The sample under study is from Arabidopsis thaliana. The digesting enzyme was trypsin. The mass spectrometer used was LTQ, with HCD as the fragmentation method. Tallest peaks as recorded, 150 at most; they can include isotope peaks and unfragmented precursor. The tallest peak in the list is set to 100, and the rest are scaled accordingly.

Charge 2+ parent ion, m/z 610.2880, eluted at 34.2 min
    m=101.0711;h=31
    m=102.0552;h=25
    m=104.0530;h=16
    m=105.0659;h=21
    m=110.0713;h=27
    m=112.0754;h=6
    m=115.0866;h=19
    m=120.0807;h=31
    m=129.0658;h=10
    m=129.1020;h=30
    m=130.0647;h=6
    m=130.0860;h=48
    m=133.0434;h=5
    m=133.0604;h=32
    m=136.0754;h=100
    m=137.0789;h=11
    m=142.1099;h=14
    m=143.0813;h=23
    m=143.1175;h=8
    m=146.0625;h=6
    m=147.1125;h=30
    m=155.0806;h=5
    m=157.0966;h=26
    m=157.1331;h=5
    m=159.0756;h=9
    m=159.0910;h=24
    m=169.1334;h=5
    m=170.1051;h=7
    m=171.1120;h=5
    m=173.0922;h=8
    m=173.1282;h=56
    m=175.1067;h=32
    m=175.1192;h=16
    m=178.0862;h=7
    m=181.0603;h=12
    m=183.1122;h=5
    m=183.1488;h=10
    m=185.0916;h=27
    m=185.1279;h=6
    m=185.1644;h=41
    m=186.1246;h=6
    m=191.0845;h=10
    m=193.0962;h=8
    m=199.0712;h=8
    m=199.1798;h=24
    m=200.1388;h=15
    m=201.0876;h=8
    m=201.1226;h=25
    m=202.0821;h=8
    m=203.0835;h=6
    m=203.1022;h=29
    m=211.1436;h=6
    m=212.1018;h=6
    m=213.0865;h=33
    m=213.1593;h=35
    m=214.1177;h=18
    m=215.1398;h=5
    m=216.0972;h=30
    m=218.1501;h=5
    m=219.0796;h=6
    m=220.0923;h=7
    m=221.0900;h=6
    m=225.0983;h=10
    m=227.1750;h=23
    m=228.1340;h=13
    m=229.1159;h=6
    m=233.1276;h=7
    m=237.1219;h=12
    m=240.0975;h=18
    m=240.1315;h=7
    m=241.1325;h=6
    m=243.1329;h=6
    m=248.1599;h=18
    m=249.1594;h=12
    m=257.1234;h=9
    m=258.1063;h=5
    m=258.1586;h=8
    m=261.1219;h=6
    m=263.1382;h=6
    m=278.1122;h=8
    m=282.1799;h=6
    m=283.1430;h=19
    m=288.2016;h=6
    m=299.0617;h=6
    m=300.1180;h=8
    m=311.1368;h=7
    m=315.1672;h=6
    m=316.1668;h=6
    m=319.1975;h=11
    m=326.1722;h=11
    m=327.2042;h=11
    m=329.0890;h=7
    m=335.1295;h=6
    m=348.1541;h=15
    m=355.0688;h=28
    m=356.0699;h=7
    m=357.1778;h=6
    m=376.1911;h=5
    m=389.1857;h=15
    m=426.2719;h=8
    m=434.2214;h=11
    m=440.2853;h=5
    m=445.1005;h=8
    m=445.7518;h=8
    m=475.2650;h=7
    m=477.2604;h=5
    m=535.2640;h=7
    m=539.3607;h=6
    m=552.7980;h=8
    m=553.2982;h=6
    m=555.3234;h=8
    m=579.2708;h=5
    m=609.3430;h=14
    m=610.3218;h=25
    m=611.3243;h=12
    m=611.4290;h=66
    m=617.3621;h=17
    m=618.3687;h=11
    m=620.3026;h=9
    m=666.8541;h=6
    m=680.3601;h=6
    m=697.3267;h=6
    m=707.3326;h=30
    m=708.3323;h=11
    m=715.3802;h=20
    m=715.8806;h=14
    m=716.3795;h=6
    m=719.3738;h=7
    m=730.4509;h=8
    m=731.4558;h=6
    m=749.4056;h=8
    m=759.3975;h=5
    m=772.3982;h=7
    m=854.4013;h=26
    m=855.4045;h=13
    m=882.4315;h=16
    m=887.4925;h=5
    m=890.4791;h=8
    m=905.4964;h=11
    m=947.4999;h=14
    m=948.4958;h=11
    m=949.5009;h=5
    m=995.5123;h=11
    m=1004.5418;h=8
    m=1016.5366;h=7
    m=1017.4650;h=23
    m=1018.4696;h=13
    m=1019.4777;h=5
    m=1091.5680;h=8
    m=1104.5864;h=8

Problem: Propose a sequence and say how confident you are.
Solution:
1. TTYFSWDATK: almost certain

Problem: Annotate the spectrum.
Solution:
m/z 120.0807: F immonium
m/z 129.1020: y1-H2O
m/z 130.0860: y1-NH3
m/z 136.0754: Y immonium
m/z 137.0789: Y immonium M+1
m/z 147.1125: y1
m/z 159.0910: W immonium
m/z 175.1067: a2
m/z 185.0916: b2-H2O
m/z 203.1022: b2
m/z 248.1599: y2
m/z 319.1975: y3
m/z 348.1541: b3-H2O
m/z 434.2214: y4
m/z 620.3026: y5
m/z 707.3326: y6
m/z 708.3323: y6 M+1
m/z 854.4013: y7
m/z 855.4045: y7 M+1
m/z 1017.4650: y8
m/z 1018.4696: y8 M+1
m/z 1019.4777: y8 M+2

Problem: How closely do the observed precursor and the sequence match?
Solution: Referenced to the computed m/z of 610.2851, the error is +4.7 ppm.

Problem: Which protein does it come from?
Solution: Villin-2 (VLN2, O81644), residues 712 to 721 (other genes whose proteins hold it: 3).

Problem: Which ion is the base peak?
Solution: m/z 136.0754 is assigned as Y immonium, that is, the immonium ion of tyrosine.